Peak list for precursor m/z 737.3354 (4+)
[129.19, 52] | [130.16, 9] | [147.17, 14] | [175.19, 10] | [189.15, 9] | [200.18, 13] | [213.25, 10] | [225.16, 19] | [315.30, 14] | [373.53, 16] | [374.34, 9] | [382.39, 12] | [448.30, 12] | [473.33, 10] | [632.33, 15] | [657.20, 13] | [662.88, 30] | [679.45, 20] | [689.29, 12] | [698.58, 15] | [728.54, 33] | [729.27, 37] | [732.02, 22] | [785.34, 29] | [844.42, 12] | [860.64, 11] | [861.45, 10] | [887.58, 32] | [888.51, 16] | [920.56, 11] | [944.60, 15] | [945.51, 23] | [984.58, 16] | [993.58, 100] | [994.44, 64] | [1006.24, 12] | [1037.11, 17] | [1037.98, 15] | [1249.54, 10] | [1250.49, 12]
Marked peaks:
- 147.17: y1 +K
- 448.30: y4 +TAE
- 679.45: y12^2
- 887.58: y16^2
- 993.58: y18^2 +PD
- 662.88: y18^3
- 1037.11: y19^2 +S
- 632.33: b6
- 373.53: b7^2 +N
- 1250.49: b23^2
- 129.19: y1-H2O
- 984.58: y18-H2O^2
- 189.15: a2
- 729.27: y13^2 or b7-NH3
Candidate peptides:
1) DTKDTANQSPDSTEVAEERAHTDTAEK	fairly high, 90%
PTMs: none
Molecular formula: C117H188N36O53
Precursor error: +0.1 ppm
Explained intensity: 47%
Cleavages seen: 8 of 26

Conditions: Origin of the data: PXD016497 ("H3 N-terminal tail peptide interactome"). The sample material stems from Xenopus laevis. Recorded for this sample: material: egg extract; extract: biotinylated H3.3 N-terminal tail peptide pull-down, streptavidin beads. The enzyme used for digestion was trypsin. These are HCD spectra acquired on Orbitrap Fusion. MS2 resolution: low (0.5 m/z tolerance).